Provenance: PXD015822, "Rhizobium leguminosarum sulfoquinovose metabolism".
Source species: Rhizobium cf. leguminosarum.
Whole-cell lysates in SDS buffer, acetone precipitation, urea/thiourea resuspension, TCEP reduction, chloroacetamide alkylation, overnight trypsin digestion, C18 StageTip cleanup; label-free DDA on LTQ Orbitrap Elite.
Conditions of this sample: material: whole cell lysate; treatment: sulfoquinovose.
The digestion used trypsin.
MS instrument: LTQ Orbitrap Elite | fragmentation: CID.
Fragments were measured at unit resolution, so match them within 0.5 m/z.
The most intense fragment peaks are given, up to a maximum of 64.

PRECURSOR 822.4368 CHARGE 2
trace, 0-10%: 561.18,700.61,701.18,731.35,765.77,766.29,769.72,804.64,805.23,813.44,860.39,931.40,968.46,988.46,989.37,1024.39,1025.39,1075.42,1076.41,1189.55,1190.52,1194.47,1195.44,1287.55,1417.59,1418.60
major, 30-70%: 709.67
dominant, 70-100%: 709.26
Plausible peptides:
1. ILPMNSGAEAVETAIK, probability 0.99
Precursor error: -0.6 ppm
Matched intensity: 55%
Bonds covered: 5 of 15
Order not shown by the fragments: P3-M4, G7-E9, A10-K16
Explained peaks: {"y14++": 709.26, "y7+": 731.35, "y10+": 988.46, "y10+ M+1": 989.37, "y11+": 1075.42, "y11+ M+1": 1076.41, "y12+": 1189.55, "y12+ M+1": 1190.52, "y14+": 1417.59, "y14+ M+1": 1418.60}